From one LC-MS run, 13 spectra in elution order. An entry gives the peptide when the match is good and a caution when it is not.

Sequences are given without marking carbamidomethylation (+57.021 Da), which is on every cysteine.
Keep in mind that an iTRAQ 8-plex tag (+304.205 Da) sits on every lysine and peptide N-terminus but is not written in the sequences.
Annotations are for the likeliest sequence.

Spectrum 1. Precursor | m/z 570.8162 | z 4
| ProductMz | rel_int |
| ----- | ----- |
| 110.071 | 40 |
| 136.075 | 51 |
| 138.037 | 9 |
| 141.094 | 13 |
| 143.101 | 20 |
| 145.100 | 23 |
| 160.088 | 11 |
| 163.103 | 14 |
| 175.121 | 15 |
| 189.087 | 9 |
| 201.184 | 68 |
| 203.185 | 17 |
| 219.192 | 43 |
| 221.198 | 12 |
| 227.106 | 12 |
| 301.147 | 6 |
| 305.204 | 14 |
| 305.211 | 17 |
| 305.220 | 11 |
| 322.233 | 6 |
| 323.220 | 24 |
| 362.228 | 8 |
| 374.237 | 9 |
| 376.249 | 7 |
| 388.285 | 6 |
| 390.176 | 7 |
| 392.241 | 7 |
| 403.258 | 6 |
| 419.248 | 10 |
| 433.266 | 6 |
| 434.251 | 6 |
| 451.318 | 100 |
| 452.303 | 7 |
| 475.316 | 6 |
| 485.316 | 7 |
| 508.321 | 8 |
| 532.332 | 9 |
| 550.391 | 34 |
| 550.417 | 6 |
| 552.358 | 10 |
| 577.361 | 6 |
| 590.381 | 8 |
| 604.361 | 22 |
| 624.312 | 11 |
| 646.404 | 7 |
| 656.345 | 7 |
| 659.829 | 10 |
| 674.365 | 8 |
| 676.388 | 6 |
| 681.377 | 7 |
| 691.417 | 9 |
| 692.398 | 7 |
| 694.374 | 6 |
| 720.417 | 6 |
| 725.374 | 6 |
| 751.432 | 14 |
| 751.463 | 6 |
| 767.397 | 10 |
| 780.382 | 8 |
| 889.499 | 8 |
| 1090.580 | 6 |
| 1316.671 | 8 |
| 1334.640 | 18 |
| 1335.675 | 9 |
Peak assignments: 110.07 [immonium H] | 305.21 [cleaved tag] | 362.23 [b1] | 451.32 [y1] | 475.32 [b2] | 550.39 [y2] | 604.36 [b3] | 624.31 [b8 2+] | 751.43 [b4] | 780.38 [b11 2+] | 1334.64 [b9]
Candidates, best first:
- GIEFHTEESPQAVVK via the M+1 peak (98%)

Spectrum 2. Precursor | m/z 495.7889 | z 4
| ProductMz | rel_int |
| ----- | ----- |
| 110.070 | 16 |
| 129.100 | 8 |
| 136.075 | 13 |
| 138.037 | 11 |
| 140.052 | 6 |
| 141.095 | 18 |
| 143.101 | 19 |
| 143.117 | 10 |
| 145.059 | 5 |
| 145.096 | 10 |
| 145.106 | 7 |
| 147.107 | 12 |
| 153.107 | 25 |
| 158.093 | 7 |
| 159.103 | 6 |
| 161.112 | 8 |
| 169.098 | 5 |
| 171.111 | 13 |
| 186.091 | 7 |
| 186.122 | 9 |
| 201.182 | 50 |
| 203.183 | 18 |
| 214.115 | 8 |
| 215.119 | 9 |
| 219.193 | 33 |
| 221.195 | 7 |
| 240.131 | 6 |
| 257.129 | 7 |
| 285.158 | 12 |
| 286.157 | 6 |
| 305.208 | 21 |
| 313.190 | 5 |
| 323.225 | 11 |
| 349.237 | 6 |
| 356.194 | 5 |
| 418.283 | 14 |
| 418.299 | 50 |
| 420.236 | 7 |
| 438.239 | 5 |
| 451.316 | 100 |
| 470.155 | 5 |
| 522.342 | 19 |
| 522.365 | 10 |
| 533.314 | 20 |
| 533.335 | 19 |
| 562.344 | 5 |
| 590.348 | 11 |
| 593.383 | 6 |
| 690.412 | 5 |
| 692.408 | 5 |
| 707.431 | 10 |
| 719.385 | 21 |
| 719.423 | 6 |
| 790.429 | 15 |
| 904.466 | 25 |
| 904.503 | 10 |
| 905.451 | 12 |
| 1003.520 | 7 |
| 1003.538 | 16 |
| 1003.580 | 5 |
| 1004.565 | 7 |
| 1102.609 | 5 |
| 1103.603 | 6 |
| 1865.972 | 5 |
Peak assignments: 285.16 [internal ANV] | 313.19 [internal NVV] | 356.19 [internal AVNA] | 418.30 [b1] | 451.32 [y1] | 522.37 [y2] | 533.31 [b2] | 562.34 [a3] | 590.35 [b3] | 593.38 [y3] | 690.41 [y4-NH3] | 707.43 [y4] | 719.39 [b4] | 790.43 [b5] | 904.47 [b6] | 1003.54 [b7] | 1102.61 [b8] | 1103.60 [b8 M+1]
Candidates, best first:
- IN(deam)GEANVVAVNAAK via the M+1 peak (90%)

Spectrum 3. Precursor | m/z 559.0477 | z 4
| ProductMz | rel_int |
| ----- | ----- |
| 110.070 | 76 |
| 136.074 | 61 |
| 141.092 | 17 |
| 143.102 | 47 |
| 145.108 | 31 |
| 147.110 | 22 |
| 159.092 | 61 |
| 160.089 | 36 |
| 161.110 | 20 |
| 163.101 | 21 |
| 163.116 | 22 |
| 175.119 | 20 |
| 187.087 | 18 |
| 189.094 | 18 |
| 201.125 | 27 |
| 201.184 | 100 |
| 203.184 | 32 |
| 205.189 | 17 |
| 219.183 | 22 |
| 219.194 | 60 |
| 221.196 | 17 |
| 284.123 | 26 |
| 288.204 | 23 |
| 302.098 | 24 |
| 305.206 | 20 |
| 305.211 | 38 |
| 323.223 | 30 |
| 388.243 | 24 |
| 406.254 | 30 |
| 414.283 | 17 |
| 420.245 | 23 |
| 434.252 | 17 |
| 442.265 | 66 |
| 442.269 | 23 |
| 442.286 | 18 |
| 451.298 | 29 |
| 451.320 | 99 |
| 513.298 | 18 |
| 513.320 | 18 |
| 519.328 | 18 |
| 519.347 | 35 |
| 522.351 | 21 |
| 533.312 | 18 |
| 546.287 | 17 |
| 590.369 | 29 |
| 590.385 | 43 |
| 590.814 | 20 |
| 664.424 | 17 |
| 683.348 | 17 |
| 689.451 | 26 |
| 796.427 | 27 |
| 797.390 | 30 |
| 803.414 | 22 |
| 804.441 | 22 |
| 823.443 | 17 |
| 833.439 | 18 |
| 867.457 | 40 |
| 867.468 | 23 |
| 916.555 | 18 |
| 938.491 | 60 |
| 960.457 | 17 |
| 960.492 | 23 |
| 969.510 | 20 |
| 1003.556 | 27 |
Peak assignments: 110.07 [immonium H] | 136.07 [immonium Y] | 175.12 [y1] | 288.20 [y2] | 302.10 [internal N(deam)GE] | 305.21 [cleaved tag] | 406.25 [b1] | 519.35 [b2] | 546.29 [y4] | 590.39 [b3] | 683.35 [y5] | 689.45 [b4] | 797.39 [y6] | 960.46 [y7]
Candidates, best first:
- TIAVVAN(deam)GEIYNHEELR (85%)

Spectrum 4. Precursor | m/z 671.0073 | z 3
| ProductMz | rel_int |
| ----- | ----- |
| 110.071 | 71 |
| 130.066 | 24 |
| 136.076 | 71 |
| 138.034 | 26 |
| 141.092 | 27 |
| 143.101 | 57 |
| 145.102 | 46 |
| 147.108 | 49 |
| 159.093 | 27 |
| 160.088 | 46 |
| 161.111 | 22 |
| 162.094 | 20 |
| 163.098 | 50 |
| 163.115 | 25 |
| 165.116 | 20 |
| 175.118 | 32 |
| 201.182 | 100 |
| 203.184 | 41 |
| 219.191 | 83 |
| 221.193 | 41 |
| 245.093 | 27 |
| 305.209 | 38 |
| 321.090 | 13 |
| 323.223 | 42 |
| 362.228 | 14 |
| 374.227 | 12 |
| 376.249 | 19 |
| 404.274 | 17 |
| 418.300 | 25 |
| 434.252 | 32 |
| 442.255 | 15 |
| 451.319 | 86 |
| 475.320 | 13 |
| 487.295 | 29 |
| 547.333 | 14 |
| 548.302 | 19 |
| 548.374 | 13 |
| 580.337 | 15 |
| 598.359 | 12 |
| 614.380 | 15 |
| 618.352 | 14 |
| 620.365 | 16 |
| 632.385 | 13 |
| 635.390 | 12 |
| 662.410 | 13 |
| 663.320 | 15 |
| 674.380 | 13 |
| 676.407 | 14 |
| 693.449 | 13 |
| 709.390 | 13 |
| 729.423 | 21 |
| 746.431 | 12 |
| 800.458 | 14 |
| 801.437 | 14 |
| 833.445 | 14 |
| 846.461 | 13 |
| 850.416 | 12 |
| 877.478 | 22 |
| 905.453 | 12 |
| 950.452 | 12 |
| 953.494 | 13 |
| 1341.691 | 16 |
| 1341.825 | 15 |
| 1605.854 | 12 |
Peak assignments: 136.08 [immonium Y] | 159.09 [immonium W] | 434.25 [b1] | 451.32 [y1] | 548.30 [b2] | 614.38 [y2] | 663.32 [b3] | 729.42 [y3] | 800.46 [y4] | 950.45 [b5]
Candidates, best first:
- ENN(deam)WTFNADYK (95%)

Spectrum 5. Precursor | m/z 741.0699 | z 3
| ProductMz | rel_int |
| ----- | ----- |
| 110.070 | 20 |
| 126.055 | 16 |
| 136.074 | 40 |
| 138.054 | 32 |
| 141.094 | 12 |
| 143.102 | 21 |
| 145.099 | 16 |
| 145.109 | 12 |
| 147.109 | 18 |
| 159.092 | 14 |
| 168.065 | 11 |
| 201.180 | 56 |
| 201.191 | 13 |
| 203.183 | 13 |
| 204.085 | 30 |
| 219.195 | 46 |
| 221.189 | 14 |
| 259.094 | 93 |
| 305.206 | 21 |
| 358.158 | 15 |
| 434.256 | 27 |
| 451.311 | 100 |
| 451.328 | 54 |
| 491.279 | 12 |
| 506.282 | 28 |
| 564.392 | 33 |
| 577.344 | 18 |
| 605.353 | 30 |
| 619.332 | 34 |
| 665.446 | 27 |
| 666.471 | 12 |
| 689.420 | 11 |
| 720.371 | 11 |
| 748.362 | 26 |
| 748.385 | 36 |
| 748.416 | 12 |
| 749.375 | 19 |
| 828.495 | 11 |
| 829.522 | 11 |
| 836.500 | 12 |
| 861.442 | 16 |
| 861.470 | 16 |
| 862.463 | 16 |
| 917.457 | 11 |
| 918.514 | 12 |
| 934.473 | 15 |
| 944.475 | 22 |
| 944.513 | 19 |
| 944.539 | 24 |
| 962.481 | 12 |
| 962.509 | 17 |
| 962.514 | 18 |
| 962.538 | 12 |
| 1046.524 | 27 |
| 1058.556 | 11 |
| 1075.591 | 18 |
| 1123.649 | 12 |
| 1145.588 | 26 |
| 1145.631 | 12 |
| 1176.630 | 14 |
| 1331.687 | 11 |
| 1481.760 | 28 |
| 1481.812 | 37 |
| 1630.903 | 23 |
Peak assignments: 136.07 [immonium Y] | 434.26 [b1] | 451.31 [y1] | 491.28 [b2] | 564.39 [y2] | 619.33 [b3] | 665.45 [y3] | 748.39 [b4] | 861.47 [b5] | 944.51 [b6-H2O] | 962.51 [b6] | 1058.56 [b7-NH3] | 1075.59 [b7] | 1145.63 [y7] | 1176.63 [b8]
Candidates, best first:
- EGQEITITTDYTIK via the M+1 peak (90%)

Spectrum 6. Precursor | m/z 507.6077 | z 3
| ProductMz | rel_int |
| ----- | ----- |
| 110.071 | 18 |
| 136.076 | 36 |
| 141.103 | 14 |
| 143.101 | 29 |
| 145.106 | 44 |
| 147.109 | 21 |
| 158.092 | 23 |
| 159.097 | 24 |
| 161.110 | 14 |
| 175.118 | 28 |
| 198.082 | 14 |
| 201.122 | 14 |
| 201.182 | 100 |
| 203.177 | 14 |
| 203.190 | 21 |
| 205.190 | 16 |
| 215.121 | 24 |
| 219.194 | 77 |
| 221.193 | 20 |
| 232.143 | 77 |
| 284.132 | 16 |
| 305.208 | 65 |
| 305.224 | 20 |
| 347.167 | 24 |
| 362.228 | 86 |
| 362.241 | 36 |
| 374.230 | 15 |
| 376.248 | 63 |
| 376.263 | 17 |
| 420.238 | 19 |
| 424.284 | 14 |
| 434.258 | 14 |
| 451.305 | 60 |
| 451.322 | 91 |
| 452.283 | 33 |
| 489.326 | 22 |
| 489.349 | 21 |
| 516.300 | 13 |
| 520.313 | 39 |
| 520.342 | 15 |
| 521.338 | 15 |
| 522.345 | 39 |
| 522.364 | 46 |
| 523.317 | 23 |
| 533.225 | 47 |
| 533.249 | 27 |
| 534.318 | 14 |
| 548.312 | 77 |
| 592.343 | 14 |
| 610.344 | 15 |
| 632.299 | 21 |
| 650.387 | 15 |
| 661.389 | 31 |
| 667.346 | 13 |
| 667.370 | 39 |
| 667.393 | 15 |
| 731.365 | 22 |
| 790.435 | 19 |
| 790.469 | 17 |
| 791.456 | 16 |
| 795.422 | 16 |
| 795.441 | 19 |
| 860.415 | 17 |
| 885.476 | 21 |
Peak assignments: 158.09 [y1-NH3] | 175.12 [y1] | 232.14 [y2] | 347.17 [y3] | 362.23 [b1] | 520.31 [a2] | 533.23 [y5] | 548.31 [b2] | 632.30 [y6] | 661.39 [b3] | 731.37 [y7] | 790.44 [b4] | 860.42 [y8]
Candidates, best first:
- GWIEVVGEN(deam)GR (99%)

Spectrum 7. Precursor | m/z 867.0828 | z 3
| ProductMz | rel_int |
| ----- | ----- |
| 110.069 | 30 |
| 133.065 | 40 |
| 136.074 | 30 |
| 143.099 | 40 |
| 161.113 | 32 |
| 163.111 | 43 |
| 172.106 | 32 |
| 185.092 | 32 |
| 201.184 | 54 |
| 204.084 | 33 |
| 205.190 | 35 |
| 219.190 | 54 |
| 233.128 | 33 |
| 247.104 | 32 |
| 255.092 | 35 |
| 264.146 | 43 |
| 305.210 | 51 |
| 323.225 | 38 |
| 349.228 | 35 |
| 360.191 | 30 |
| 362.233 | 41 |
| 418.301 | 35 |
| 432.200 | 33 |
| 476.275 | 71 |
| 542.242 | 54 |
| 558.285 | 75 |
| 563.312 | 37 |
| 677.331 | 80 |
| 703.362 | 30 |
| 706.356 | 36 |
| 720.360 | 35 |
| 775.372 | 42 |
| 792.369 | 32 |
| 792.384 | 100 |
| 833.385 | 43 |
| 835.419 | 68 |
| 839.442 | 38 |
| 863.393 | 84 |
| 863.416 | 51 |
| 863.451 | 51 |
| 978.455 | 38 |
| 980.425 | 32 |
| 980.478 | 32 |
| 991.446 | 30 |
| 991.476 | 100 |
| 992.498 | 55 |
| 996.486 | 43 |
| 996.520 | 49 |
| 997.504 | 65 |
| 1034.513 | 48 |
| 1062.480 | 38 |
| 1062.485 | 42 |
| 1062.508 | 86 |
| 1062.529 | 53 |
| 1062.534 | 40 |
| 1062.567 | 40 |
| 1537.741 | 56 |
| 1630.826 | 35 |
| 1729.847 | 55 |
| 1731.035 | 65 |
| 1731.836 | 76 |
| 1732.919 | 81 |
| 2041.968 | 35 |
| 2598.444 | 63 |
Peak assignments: 110.07 [immonium H] | 247.10 [y3] | 305.21 [cleaved tag] | 360.19 [y4] | 362.23 [b1] | 476.28 [b2] | 542.24 [internal PSIED] | 558.29 [y6] | 563.31 [b3] | 677.33 [y13 2+] | 792.38 [b5] | 835.42 [a6] | 863.42 [b6] | 991.48 [b7] | 996.49 [y10] | 1034.51 [a8] | 1062.49 [y21 2+] | 1062.51 [b8] | 1537.74 [y15] | 2041.97 [b17]
Candidates, best first:
- GNSNN(deam)AQAPSIEDPGHFPTLGGN (80%)
- GNSN(deam)NAQAPSIEDPGHFPTLGGN (20%)
Too few site-determining ions to place the modification firmly.

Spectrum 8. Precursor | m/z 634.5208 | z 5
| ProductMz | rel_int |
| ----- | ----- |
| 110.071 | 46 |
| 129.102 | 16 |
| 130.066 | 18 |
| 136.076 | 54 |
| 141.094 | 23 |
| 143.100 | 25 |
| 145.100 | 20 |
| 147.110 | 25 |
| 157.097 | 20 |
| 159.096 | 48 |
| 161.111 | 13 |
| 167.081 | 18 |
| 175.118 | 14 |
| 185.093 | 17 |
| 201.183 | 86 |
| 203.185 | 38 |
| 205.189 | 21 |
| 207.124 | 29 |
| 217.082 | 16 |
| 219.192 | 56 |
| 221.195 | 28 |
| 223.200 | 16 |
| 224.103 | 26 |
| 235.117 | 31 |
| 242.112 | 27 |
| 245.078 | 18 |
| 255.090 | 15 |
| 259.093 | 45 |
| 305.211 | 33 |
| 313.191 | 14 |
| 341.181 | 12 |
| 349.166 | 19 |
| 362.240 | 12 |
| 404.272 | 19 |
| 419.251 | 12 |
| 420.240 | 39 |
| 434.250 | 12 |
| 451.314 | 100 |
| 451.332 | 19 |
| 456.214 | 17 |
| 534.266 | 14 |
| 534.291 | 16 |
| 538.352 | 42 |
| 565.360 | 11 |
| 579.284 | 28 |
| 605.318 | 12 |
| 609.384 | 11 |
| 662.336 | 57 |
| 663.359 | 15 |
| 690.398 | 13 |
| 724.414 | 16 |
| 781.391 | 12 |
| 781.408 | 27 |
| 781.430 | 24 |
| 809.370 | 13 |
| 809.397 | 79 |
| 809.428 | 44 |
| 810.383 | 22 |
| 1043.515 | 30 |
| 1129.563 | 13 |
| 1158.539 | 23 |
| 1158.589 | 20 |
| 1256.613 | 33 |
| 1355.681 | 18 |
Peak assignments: 110.07 [immonium H] | 224.10 [internal PSG-H2O] | 242.11 [internal PSG] | 305.21 [cleaved tag] | 341.18 [internal PSGV] | 420.24 [b1] | 451.31 [y1] | 534.29 [b2] | 538.35 [y2] | 579.28 [b8 2+] | 605.32 [b3] | 609.38 [y3] | 662.34 [b4] | 724.41 [y4] | 781.41 [a5] | 809.40 [b5] | 1043.52 [b7] | 1256.61 [b9] | 1355.68 [b10]
Candidates, best first:
- N(deam)NAGFPHNVVFDEDEIPSGVDASK via the M+1 peak (90%)

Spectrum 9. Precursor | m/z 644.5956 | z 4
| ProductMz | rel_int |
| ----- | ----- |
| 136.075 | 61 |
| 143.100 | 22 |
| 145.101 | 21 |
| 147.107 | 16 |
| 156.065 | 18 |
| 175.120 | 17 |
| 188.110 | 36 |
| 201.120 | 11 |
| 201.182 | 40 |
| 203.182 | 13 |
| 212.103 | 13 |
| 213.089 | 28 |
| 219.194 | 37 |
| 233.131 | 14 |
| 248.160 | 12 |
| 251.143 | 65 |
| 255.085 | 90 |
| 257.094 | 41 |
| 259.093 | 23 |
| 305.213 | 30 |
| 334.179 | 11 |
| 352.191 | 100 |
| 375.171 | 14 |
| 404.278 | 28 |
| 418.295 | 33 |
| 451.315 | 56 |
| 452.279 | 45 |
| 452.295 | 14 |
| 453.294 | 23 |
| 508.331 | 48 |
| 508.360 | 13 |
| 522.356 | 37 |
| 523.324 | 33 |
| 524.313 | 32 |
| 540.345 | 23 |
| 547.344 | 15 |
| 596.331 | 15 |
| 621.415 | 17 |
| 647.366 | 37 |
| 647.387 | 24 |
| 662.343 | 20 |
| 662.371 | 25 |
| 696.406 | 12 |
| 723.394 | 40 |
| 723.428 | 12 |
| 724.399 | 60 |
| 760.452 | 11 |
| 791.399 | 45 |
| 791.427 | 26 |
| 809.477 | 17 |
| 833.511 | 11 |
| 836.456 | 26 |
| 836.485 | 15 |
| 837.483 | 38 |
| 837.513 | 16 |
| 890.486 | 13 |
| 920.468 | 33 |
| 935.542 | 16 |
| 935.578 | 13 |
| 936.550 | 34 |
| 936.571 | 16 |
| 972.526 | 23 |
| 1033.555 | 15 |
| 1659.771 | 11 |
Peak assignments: 136.08 [immonium Y] | 305.21 [cleaved tag] | 404.28 [b1] | 451.32 [y1] | 508.33 [y2] | 647.37 [b3] | 760.45 [b4] | 809.48 [y5] | 972.53 [y6]
Candidates, best first:
- VNEITSGN(deam)GVEVVYDSVGK (70%)

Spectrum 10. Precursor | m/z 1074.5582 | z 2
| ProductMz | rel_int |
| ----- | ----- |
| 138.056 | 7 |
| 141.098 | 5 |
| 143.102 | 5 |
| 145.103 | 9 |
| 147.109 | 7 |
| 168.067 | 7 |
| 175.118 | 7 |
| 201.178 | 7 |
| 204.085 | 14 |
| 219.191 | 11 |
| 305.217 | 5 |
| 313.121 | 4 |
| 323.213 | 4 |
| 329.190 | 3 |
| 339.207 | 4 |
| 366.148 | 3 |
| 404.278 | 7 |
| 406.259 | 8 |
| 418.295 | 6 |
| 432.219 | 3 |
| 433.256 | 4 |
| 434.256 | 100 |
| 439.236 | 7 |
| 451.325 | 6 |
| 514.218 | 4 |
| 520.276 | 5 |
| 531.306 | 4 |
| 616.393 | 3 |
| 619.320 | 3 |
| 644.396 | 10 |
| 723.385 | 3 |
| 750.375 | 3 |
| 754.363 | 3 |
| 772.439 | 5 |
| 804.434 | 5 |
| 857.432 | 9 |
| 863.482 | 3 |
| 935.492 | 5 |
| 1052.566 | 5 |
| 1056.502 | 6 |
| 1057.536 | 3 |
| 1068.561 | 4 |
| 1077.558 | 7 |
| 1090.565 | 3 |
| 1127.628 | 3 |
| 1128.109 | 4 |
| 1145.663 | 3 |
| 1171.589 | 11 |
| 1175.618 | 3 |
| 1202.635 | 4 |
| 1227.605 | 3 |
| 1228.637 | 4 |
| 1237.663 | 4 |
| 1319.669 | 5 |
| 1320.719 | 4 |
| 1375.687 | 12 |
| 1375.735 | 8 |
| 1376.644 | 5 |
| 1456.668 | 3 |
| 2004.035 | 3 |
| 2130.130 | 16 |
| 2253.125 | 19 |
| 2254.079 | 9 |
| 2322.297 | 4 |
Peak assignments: 175.12 [y1] | 406.26 [a1] | 434.26 [b1] | 520.28 [y9-H2O 2+] | 531.31 [b2] | 616.39 [a3] | 644.40 [b3] | 772.44 [b4] | 857.43 [y15 2+] | 1057.54 [y9] | 1090.57 [b7] | 1171.59 [y10] | 1237.66 [b8] | 1375.69 [y12]
Candidates, best first:
- EPIQGFNFSTTTMLTR via the M+1 peak (99%)

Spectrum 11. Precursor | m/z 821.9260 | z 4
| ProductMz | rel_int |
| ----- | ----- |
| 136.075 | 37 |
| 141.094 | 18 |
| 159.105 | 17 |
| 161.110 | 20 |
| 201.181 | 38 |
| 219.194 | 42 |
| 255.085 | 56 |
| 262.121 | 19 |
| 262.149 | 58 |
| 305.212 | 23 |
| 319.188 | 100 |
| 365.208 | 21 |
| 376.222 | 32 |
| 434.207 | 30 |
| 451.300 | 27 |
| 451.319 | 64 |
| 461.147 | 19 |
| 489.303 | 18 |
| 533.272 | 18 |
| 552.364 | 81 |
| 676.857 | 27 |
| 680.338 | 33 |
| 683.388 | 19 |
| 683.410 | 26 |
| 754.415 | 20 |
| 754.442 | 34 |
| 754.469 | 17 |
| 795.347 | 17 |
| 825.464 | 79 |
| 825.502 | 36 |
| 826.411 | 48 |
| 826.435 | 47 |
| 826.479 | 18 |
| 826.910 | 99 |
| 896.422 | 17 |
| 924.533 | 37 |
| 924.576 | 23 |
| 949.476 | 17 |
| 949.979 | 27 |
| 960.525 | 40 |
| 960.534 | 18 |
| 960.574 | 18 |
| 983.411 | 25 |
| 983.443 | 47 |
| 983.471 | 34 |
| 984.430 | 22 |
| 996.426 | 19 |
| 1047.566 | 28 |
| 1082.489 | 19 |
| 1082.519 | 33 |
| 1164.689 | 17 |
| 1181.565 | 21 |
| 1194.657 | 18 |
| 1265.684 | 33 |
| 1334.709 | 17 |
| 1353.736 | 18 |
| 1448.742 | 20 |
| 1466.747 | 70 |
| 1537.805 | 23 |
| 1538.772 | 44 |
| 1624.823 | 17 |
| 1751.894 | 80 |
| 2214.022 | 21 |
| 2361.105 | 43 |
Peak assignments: 305.21 [cleaved tag] | 365.21 [b4-NH3 2+] | 451.32 [y1] | 552.36 [y2] | 676.86 [b10 2+] | 683.41 [y3] | 754.44 [y4] | 826.91 [b13 2+] | 924.53 [y6] | 949.98 [b15 2+] | 960.53 [b6] | 1047.57 [b7] | 1194.66 [b8] | 1265.68 [b9] | 1334.71 [b10-H2O] | 1448.74 [b11-H2O] | 1466.75 [b11] | 1537.81 [b12] | 1751.89 [b14] | 2361.11 [b19]
Candidates, best first:
- SRPTVN(deam)SFASNAN(deam)VFNSNFVAAMTK (75%)
- SRPTVN(deam)SFASN(deam)ANVFNSNFVAAMTK (15%)
Too few site-determining ions to place the modification firmly.

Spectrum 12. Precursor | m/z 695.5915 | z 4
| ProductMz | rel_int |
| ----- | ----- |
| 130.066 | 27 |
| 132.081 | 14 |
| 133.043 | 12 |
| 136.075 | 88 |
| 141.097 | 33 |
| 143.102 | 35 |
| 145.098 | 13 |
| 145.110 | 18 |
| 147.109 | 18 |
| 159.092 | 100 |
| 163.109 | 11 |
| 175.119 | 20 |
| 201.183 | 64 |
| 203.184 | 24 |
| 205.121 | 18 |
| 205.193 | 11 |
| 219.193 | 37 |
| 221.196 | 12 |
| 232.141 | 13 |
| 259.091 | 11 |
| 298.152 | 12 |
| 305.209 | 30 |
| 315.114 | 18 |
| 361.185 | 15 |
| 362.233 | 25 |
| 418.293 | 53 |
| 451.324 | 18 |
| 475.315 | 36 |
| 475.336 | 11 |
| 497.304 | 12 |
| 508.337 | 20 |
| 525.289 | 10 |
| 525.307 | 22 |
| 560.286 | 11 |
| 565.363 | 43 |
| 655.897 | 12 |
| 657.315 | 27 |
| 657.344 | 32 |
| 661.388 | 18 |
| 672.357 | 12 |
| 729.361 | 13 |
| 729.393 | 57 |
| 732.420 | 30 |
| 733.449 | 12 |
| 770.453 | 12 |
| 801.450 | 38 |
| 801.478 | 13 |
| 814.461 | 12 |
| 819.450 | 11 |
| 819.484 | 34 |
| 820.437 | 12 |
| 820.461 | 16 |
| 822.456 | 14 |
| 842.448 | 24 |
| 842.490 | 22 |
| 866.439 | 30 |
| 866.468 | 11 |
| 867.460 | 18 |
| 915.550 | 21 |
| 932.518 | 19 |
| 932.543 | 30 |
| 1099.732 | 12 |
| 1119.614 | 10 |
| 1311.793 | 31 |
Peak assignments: 133.04 [immonium C(cam)] | 136.08 [immonium Y] | 175.12 [y1] | 232.14 [y2] | 361.19 [y3] | 362.23 [b1] | 497.30 [a2] | 525.29 [b2] | 560.29 [y5] | 657.34 [y6] | 672.36 [b3] | 729.39 [b4]
Candidates, best first:
- GYFGLIFPGCPSTYEEPAQQ(deam)GR (40%)
- GYFGLIFPGCPSTYEEPAQQGR via the M+1 peak (5%)
A deamidated peptide is hard to tell from a heavier isotope of the unmodified one.

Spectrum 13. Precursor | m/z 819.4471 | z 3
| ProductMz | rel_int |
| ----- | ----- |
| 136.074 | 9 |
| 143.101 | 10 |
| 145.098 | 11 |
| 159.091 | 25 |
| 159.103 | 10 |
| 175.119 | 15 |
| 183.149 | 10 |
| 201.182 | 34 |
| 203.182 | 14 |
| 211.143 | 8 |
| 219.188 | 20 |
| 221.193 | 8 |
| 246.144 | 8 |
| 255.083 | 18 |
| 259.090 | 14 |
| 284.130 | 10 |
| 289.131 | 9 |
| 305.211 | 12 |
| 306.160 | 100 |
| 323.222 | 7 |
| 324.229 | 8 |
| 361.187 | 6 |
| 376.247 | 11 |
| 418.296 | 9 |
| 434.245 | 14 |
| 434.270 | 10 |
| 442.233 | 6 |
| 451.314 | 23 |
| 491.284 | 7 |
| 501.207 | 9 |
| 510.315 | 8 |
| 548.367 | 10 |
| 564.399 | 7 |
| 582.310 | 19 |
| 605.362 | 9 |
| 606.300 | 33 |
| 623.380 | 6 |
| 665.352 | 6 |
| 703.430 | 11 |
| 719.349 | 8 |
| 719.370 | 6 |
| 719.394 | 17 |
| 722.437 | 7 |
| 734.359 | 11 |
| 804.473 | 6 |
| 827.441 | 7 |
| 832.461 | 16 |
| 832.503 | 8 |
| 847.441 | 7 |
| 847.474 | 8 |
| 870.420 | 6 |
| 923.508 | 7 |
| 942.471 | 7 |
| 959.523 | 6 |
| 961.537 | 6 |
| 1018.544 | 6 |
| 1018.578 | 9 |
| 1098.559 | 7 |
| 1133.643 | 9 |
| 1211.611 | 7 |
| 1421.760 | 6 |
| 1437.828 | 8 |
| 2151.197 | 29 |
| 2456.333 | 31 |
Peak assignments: 159.09 [immonium W] | 175.12 [y1] | 289.13 [y2-NH3] | 305.21 [cleaved tag] | 306.16 [y2] | 324.23 [internal PLL] | 442.23 [internal LDNV] | 491.28 [b2] | 501.21 [y4-NH3] | 606.30 [b3] | 719.39 [b4] | 804.47 [a5] | 832.46 [b5] | 870.42 [y7-NH3] | 961.54 [b14-NH3 2+] | 1018.54 [b6] | 1018.58 [b15 2+] | 1098.56 [b7-NH3] | 1211.61 [y10-NH3] | 1421.76 [y12-NH3] | 1437.83 [b10-NH3] | 2151.20 [b16] | 2456.33 [precursor]
Candidates, best first:
- EGN(deam)LIWPLLLDNVRPDMR (90%)

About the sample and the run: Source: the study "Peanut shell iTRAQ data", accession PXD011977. The sample originates from Arachis hypogaea. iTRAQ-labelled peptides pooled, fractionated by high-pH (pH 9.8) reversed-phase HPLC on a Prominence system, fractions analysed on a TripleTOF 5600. Conditions of this sample: run type: fraction series; material: shell; extract: high-pH reversed-phase peptide fraction; itraq channels: mixed treatment conditions. Protein cleavage by trypsin. The experiment used TripleTOF 5600 as its mass spectrometer.